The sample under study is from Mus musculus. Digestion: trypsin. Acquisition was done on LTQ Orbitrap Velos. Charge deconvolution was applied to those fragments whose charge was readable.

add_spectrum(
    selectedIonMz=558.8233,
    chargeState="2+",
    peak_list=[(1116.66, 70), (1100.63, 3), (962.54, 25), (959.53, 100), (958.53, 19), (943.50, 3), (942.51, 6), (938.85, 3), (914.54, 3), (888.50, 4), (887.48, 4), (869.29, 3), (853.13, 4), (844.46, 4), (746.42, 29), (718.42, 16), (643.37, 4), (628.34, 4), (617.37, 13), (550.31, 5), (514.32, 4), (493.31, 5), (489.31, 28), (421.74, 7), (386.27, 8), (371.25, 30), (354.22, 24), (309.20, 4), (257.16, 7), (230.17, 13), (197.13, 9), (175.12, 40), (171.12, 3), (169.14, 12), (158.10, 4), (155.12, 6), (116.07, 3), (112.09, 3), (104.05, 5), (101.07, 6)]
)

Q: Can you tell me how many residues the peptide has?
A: Residues: 7.

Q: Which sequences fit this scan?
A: MK(tmt)QEPVR (fairly confident)

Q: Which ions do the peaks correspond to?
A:
y1	175.12
y3	371.25
y5	628.34
y6^2	493.31
b2	489.31
b3	617.37
b4	746.42
y1-NH3	158.10
y2-NH3	257.16
y3-NH3	354.22
a4	718.42
prec-NH3^2	550.31
prec	1116.66
Q immonium	101.07
M immonium	104.05
R-NH3 immonium	112.09
cleaved tag	230.17

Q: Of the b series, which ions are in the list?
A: b2, b3 and b4.

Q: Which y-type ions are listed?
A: y1, y3, y5 and y6.

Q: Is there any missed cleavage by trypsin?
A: Number missed: 1, directly after K2.